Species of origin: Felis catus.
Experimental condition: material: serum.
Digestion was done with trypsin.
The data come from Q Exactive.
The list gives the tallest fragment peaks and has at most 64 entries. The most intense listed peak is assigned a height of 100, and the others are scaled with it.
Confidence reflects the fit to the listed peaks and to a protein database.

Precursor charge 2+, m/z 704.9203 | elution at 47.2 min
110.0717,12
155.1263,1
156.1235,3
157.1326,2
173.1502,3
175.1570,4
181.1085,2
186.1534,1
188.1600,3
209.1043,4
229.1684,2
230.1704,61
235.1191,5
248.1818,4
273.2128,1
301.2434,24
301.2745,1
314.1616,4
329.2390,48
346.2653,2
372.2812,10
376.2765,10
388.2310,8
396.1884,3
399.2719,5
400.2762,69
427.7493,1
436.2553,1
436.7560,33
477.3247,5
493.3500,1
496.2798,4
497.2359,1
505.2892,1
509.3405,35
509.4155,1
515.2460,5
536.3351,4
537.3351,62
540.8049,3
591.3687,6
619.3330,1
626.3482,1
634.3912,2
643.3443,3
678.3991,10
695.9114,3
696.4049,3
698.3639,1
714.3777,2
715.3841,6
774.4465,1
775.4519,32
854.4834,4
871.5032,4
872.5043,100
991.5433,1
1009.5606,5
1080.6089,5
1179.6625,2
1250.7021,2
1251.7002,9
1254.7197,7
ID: (+229.16)-VAHPPSNTK(+229.16) (99%)
Mods: a TMT 6/10/11-plex tag on the N-terminus and a TMT 6/10/11-plex tag on K9
Monoisotopic mass: 1407.8240 Da
Bonds covered: 8 of 8
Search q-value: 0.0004
Termini: one end was not made by the enzyme
Residues the ladder does not order: none
Interpreted peaks:
110.0717,12 [immonium H]
155.1263,1 [none]
156.1235,3 [none]
157.1326,2 [none]
173.1502,3 [none]
175.1570,4 [none]
181.1085,2 [int. AH-CO]
186.1534,1 [none]
188.1600,3 [none]
209.1043,4 [int. AH]
229.1684,2 [none]
230.1704,61 [tag ion]
235.1191,5 [int. HP]
248.1818,4 [none]
273.2128,1 [none]
301.2434,24 [a1]
301.2745,1 [none]
314.1616,4 [none]
329.2390,48 [b1]
346.2653,2 [none]
372.2812,10 [a2]
376.2765,10 [y1]
388.2310,8 [y5++]
396.1884,3 [int. PPSN]
399.2719,5 [none]
400.2762,69 [b2]
427.7493,1 [y6-H2O++]
436.2553,1 [none]
436.7560,33 [y6++]
477.3247,5 [y2]
493.3500,1 [none]
496.2798,4 [y7-H2O++]
497.2359,1 [int. PPSNT]
505.2892,1 [y7++]
509.3405,35 [a3]
509.4155,1 [none]
515.2460,5 [none]
536.3351,4 [none]
537.3351,62 [b3]
540.8049,3 [y8++]
591.3687,6 [y3]
619.3330,1 [none]
626.3482,1 [none]
634.3912,2 [b4]
643.3443,3 [none]
678.3991,10 [y4]
695.9114,3 [precursor-H2O++]
696.4049,3 [precursor-NH3++]
698.3639,1 [none]
714.3777,2 [none]
715.3841,6 [none]
774.4465,1 [none]
775.4519,32 [y5]
854.4834,4 [none]
871.5032,4 [none]
872.5043,100 [y6]
991.5433,1 [none]
1009.5606,5 [y7]
1080.6089,5 [y8]
1179.6625,2 [none]
1250.7021,2 [none]
1251.7002,9 [none]
1254.7197,7 [none]